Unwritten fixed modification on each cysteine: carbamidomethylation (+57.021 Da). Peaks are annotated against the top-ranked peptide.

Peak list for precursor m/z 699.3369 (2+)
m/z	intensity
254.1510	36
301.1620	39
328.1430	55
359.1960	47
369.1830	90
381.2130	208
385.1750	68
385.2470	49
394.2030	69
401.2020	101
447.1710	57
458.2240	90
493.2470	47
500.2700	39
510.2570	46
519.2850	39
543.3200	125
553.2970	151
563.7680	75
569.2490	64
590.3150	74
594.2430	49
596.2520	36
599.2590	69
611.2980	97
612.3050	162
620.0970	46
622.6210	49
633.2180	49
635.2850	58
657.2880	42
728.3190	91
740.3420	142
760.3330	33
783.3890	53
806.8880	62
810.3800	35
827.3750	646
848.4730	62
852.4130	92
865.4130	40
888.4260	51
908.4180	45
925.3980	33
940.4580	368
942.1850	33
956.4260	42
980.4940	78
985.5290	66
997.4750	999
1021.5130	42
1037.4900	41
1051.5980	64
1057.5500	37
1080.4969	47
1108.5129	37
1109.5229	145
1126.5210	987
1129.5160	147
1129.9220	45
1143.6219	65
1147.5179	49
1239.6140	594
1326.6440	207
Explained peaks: [(997.4750, "y9"), (1126.5210, "y10"), (827.3750, "y7"), (1239.6140, "y11"), (940.4580, "y8"), (381.2130, "y3"), (1326.6440, "y12"), (553.2970, "b6-H2O"), (740.3420, "y6"), (401.2020, "b4"), (611.2980, "y5"), (458.2240, "b5"), (563.7680, "y10++"), (447.1710, "internal SETE"), (888.4260, "b9"), (510.2570, "y4"), (1108.5129, "y10-H2O"), (254.1510, "b3-H2O")]
Best hit: ASIEGISETEFSK
Assignment confidence: very high
Modified residues: none
Chemical formula: C60H96N14O24
Calculated mass: 1396.6722 Da
Precursor mass error: -9.3 ppm
Share of listed intensity explained: 64%
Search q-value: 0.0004
Order not shown by the fragments: F11-K13

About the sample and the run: The peptides come from proteins digested with trypsin. Source instrument: timsTOF Pro.